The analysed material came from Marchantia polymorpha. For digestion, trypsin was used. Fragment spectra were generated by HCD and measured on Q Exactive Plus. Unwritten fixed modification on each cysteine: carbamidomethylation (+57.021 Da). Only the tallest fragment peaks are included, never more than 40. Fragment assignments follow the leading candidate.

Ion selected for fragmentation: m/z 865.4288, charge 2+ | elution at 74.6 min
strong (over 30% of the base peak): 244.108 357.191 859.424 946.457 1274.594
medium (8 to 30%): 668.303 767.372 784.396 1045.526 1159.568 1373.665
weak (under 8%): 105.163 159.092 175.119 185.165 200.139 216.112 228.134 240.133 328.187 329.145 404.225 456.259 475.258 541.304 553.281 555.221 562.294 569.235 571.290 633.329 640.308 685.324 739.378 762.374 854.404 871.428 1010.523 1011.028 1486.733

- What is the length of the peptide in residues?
  The peptide is 16 residues long.

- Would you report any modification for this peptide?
  No, there is none to report.

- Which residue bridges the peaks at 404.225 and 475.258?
  Gap: 71.033 | Match: alanine (A) | Residue mass: 71.037

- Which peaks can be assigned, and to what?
  y1 +R 175.119, y3 +QT 404.225, y4 +A 475.258, y5 +S 562.294, y6 +A 633.329, y7 +E 762.374, y8 +P 859.424, y9 +S 946.457, y10 +V 1045.526, y11 +N 1159.568, y12 +D 1274.594, y13 +V 1373.665, y14 +L 1486.733, b2 +GW 244.108, b3 +L 357.191, b4 +V 456.259, b5 +D 571.290, b6 +N 685.324, b7 +V 784.396, b8 +S 871.428, b5-H2O 553.281, b6-NH3 668.303, b7-NH3 767.372, b8-NH3 854.404, a2 216.112, int. LVD 328.187, int. VDN 329.145, imm(W) 159.092

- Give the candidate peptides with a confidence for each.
  GWLVDNVSPEASAQTR
P(correct): 99%
Could also be: none